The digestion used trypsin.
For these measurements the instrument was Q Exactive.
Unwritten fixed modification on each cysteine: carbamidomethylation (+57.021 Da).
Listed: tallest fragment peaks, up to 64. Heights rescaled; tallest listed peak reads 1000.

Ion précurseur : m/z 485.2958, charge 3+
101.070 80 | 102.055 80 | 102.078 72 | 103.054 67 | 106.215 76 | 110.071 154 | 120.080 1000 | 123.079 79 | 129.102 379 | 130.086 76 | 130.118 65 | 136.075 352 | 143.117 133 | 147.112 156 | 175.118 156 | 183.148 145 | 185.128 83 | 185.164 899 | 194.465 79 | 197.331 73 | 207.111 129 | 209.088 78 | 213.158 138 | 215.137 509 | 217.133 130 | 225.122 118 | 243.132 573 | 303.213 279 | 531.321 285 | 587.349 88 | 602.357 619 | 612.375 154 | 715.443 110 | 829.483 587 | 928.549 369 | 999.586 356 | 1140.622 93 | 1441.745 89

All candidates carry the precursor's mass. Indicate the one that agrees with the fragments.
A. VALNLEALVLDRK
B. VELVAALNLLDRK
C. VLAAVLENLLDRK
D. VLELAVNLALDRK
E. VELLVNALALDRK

Best fit: D

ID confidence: high
Identified fragments:
* 102.055 = imm(E)
* 129.102 = y(1)-H2O
* 130.086 = y(1)-NH3
* 147.112 = y(1)
* 185.128 = internal LA
* 185.164 = a(2)
* 213.158 = b(2)
* 215.137 = internal LE-CO
* 225.122 = internal LE-H2O
* 243.132 = internal LE
* 303.213 = y(2)
* 531.321 = y(4)
* 602.357 = y(5)
* 715.443 = y(6)
* 829.483 = y(7)
* 928.549 = y(8)
* 999.586 = y(9)